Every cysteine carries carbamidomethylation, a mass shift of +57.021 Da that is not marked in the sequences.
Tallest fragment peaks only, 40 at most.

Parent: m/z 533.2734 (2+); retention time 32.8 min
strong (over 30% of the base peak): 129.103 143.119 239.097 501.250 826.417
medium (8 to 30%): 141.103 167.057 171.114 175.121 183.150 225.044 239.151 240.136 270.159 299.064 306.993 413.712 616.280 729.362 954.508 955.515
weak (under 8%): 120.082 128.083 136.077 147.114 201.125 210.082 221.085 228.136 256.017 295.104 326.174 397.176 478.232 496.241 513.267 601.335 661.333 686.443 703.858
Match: [Gln->pyro-Glu]-QKPLDYYR (good)
Mods: cyclisation to pyroglutamate on the N-terminus | Error: +3.0 ppm | Bond coverage: 6 of 7 | Protein: UDP-glucose 4-epimerase (GALE, Q14376) | Organism: Homo sapiens | Neutral mass: 1064.532 Da
Annotated peaks:
- 175.121: y1
- 501.250: y3
- 616.280: y4
- 729.362: y5
- 826.417: y6
- 413.712: y6^2
- 954.508: y7
- 240.136: b2
- 326.174: PLD internal
- 136.077: imm Y
- 955.515: y7 M+1

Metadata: Sample source (organism): Homo sapiens. Precursor fragmentation: HCD.